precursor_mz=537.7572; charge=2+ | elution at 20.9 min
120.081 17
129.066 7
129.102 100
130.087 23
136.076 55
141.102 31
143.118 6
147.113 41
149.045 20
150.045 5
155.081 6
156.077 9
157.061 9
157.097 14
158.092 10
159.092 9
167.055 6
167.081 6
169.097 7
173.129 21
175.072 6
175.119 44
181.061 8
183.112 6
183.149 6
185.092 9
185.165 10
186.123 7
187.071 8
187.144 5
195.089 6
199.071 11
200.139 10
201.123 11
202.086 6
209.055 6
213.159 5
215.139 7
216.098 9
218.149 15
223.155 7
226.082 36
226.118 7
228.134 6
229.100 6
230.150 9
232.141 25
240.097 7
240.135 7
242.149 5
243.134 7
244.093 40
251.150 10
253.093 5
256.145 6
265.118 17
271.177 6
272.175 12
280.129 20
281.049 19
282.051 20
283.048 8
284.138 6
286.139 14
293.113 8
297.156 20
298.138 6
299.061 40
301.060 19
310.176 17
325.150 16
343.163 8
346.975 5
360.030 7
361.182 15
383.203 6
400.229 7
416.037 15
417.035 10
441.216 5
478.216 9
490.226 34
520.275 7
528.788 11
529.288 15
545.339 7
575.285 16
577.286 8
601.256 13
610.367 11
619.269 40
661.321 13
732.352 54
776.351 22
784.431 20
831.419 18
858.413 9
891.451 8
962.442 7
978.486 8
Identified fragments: 732.35 y(6), 175.12 y(1), 619.27 y(5), 244.09 b(2), 226.08 b(2)-H2O, 490.23 y(4), 232.14 y(2), 831.42 y(7), 325.15 b(3)-H2O, 361.18 y(3), 601.26 y(5)-H2O, 158.09 y(1)-NH3, 216.10 a(2), 343.16 b(3)
Best match: ENVLEEEGR 99%
Chemical formula: C43H71N13O19; Precursor mass error: +0.9 ppm; Matched intensity: 25%; Backbone bonds with an ion: 7 of 8; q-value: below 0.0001; Protein: PDZK1-interacting protein 1 (Pdzk1ip1, Q9CQH0); Protein's organism: Mus musculus; Precursor neutral mass: 1073.500 Da; Specificity: one end was not made by the enzyme

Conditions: Derived from Mus musculus. Conditions of this sample: material: kidney mitochondrial membranes; genotype: wild type; health: healthy; time: age 4-5 weeks. The proteins had been digested by trypsin. Acquired on Q Exactive HF with HCD.